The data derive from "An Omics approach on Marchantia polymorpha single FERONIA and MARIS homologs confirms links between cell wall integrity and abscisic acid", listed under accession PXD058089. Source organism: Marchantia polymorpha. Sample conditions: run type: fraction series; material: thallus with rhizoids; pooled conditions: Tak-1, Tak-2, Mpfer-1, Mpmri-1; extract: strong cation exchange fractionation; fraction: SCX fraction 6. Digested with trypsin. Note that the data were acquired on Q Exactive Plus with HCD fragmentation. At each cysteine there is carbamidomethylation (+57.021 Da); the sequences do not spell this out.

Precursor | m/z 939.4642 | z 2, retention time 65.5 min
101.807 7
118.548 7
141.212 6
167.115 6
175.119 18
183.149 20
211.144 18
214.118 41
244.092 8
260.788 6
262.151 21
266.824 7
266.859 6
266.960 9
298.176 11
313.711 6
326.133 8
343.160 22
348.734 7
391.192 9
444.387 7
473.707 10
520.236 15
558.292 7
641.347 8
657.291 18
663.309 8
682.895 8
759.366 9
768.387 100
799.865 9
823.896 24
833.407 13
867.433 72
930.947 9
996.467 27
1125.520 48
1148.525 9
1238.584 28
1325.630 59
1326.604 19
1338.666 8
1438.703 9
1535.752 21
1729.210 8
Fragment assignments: 175.119 -> y1, 262.151 -> y2, 391.192 -> y3, 520.236 -> y4, 657.291 -> y5, 867.433 -> y7, 996.467 -> y8, 1125.520 -> y9, 1238.584 -> y10, 1325.630 -> y11, 663.309 -> y11^2, 1438.703 -> y12, 1535.752 -> y13, 768.387 -> y13^2, 214.118 -> b2, 343.160 -> b3, 823.896 -> y14-18^2, 326.133 -> b3-17, 930.947 -> parent-17^2, 183.149 -> int PI-28, 211.144 -> int PI, 244.092 -> int NE, 298.176 -> int PIS
What it could be:
- VNEPISLEEPIHEESR: high
Mods: none
Mass error: -1.5 ppm
Share of listed intensity explained: 77%
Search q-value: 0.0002
Observed mass: 1876.914 Da
Order not fixed by the main ion series: V1-N2, P10-I11